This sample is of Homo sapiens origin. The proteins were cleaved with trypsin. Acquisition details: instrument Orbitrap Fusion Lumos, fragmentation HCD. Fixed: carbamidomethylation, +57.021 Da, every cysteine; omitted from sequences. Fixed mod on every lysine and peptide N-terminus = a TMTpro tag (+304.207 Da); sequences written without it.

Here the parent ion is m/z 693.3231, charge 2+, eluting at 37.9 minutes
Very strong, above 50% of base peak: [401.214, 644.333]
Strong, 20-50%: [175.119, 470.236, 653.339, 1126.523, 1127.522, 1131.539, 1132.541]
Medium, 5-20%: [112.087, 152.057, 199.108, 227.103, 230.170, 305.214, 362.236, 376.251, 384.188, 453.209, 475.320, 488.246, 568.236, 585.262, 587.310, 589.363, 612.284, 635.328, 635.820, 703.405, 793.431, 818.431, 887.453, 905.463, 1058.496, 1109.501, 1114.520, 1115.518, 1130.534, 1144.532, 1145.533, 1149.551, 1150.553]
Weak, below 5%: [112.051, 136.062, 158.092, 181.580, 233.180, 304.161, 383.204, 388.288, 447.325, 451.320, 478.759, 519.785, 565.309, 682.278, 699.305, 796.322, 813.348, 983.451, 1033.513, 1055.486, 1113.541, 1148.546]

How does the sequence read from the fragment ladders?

With m/z 693.3231 and charge 2+, the precursor has a neutral mass of 1384.632 Da.

y series read C-terminus first; origin at water plus a proton (19.018):
y1 175.119: +156.101 = R
y2 304.161: +129.042 = E
y3 401.214: +97.053 = P
Difference between MH+ and the last y ion: 984.42 = a gap, left open

b-ion ladder, read starting at the N-terminus, from a single proton (1.007):
b1 362.236: +361.229 = G with the terminal +304.21
b2 475.320: +113.084 = L/I
b3 589.363: +114.043 = N
b4 703.405: +114.042 = N
b5 818.431: +115.026 = D

Given the precursor mass, the b ion at 818.431 and the y ion at 401.214 break bonds that are 167.00 apart: S(+79.97)

The match is GLNNDS(ph)PER (calculated mass 1384.631 Da). The ladders do not distinguish L from I.

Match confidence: high, 99%
Interpreted peaks: 112.087 (Imm-R-NH3) | 158.092 (y1-NH3) | 175.119 (y1) | 199.108 (int PE-CO) | 227.103 (int PE) | 304.161 (y2) | 305.214 (cleaved tag) | 362.236 (b1) | 383.204 (y3-H2O) | 384.188 (y3-NH3) | 401.214 (y3) | 447.325 (a2) | 470.236 (y4-H3PO4) | 475.320 (b2) | 585.262 (y5-H3PO4) | 589.363 (b3) | 644.333 (parent-H3PO4++) | 699.305 (y6-H3PO4) | 703.405 (b4) | 813.348 (y7-H3PO4) | 818.431 (b5) | 887.453 (b6-H3PO4) | 1113.541 (b8-H3PO4)